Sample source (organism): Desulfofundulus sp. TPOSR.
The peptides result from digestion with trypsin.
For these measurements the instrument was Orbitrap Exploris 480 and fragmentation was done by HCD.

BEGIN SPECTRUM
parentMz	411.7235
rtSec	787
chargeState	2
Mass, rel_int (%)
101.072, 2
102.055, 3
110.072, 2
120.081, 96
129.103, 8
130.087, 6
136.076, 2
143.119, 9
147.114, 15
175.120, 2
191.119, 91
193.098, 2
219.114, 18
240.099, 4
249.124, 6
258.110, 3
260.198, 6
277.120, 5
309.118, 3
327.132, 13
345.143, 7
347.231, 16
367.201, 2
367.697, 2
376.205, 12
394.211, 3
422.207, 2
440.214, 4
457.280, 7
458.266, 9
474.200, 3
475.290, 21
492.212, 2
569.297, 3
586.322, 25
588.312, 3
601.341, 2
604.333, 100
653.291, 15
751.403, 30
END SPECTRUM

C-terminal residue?
K, that is, lysine.

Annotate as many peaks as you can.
{"y_1 +K": 147.114, "y_2 +I": 260.198, "y_3 +S": 347.231, "y_4 +Q": 475.290, "y_5 +E": 604.333, "y_6 +F": 751.403, "y_6^2": 376.205, "b_2 +AF": 219.114, "y_1-H2O": 129.103, "y_1-NH3": 130.087, "y_4-H2O": 457.280, "y_4-NH3": 458.266, "y_5-H2O": 586.322, "y_6-H2O^2": 367.201, "a_2": 191.119, "EQ-H2O internal": 240.099, "FE-CO internal": 249.124, "EQ internal": 258.110, "FE internal": 277.120, "EQS-H2O internal": 327.132, "EQS internal": 345.143, "FEQS internal": 492.212, "imm Q": 101.072, "imm E": 102.055, "imm F": 120.081}

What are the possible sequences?
AFEQSIK [99%]

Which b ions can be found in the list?
b2.

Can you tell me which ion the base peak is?
m/z 604.333 is identified as y_5, representing the last 5 residues (EQSIK), charge 1+.

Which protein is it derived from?
Probable membrane transporter protein (SAMN02745219_00146, A0A1M6AHI6, Desulfofundulus thermosubterraneus), residues 238 to 244.

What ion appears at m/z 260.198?
It is y_2 at m/z 260.198: the last 2 residues (IK), charge 1+.